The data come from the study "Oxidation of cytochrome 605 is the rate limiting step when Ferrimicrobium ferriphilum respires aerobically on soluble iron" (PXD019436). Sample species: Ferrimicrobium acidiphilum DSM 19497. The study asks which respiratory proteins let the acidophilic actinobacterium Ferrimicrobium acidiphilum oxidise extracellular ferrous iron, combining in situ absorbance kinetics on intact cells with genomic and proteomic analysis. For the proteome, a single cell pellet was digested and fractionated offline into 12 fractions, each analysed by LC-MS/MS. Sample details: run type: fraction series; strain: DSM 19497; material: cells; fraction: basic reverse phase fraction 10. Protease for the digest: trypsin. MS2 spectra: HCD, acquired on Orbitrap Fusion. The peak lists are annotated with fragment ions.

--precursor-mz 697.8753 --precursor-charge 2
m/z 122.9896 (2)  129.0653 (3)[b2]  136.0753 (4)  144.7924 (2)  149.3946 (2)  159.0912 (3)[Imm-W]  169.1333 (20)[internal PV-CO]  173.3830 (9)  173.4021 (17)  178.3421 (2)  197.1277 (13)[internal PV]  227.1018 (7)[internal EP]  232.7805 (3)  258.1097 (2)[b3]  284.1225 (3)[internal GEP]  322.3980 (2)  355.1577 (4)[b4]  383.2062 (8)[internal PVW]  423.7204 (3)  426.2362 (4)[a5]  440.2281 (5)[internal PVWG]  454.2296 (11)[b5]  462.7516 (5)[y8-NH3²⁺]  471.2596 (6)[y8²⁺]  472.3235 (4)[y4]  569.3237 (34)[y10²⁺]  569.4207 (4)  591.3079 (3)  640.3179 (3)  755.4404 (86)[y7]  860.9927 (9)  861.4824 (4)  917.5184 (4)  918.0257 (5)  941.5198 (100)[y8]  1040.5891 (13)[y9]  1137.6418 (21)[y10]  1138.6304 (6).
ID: AGEPVWGPEILAR 0.99
Precursor error: +0.5 ppm | Matched intensity: 81% | From protein: Uncharacterized protein (FEAC_28350, A0A0D8FQ51) | Protein positions: 200-212